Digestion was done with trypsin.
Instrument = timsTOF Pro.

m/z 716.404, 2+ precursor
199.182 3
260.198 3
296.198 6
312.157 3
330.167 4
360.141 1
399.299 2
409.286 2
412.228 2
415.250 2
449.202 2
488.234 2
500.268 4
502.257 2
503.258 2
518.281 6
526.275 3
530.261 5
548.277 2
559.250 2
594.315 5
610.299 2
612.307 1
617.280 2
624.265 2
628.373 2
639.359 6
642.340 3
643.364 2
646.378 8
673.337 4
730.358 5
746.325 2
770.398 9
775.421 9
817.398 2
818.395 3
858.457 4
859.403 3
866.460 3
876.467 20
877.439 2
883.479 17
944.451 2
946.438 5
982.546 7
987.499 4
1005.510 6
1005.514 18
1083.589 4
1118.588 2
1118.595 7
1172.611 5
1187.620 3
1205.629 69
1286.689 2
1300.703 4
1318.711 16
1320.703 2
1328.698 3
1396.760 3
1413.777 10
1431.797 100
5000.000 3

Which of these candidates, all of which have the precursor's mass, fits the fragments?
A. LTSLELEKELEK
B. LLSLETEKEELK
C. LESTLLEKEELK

LLSLETEKEELK, listed as B. Matched b and y fragment ions: 5 for A, 11 for B and 7 for C.

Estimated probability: 0.99
Annotation:
199.18  a2
260.20  y2
296.20  b3-H2O
312.16  internal-SLE-H2O
330.17  internal-SLE
360.14  internal-ETE
488.23  internal-ETEK
500.27  y4-H2O
503.26  y8^2+
518.28  y4
594.32  y10-H2O^2+
628.37  y5-H2O
646.38  y5
775.42  y6
858.46  y7-H2O
876.47  y7
987.50  y8-H2O
1005.51  y8
1118.60  y9
1172.61  b10
1187.62  y10-H2O
1205.63  y10
1300.70  y11-H2O
1318.71  y11
1431.80  p